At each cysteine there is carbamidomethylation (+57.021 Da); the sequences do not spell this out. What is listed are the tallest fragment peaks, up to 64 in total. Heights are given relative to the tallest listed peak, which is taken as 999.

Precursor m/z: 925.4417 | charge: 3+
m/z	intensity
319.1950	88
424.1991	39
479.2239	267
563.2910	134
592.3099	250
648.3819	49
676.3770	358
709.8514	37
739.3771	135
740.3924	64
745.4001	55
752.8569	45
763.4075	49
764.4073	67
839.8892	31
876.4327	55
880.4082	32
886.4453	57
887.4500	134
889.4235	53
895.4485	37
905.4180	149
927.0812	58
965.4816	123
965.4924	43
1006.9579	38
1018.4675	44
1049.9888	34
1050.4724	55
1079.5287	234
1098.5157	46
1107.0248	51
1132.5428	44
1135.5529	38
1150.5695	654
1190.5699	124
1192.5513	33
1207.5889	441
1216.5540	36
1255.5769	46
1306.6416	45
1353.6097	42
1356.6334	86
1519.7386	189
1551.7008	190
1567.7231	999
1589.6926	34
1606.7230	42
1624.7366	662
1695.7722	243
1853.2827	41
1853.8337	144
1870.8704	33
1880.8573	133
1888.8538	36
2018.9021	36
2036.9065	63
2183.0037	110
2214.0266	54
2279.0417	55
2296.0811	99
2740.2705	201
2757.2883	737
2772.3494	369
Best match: HTGPGILSMANAGPNTNGSQ[Ammonia-loss]FFICTAK - medium; HTGPGILSMANAGPNTN[Ammonia-loss]GSQFFICTAK - very low
Source protein: Peptidyl-prolyl cis-trans isomerase A (Ppia, P17742); Neutral mass: 2773.303 Da
Peak labels (top candidate): 319.1950 y3 | 479.2239 y4 | 592.3099 y5 | 739.3771 y6 | 886.4453 y7 | 1255.5769 y11 | 1356.6334 y12 | 1567.7231 y14 | 1624.7366 y15 | 1695.7722 y16 | 905.4180 y17(2+) | 1880.8573 y18 | 1049.9888 y20(2+) | 563.2910 b6 | 676.3770 b7 | 763.4075 b8 | 965.4924 b10 | 1079.5287 b11 | 1150.5695 b12 | 1207.5889 b13 | 709.8514 b15(2+) | 1519.7386 b16 | 889.4235 b19(2+) | 1888.8538 b20 | 1018.4675 b21(2+) | 2183.0037 b22 | 2296.0811 b23 | 1606.7230 y15-H2O | 839.8892 y16-NH3(2+) | 745.4001 b8-H2O | 876.4327 b9-H2O | 1132.5428 b12-H2O | 1190.5699 b13-NH3 | 880.4082 b19-H2O(2+) | 1870.8704 b20-H2O | 2018.9021 b21-NH3 | 2279.0417 b23-NH3 | 648.3819 a7

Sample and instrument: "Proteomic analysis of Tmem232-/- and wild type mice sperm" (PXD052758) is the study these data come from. Sample species: Mus musculus. The sample: material: sperm from caudal epididymis; time: 8 weeks old; multiplexed genotypes: Tmem232 knockout and wild type. Proteins were proteolysed with trypsin. The instrument used was timsTOF Pro. Where isotope peaks gave a fragment's charge, it was converted to its singly charged m/z.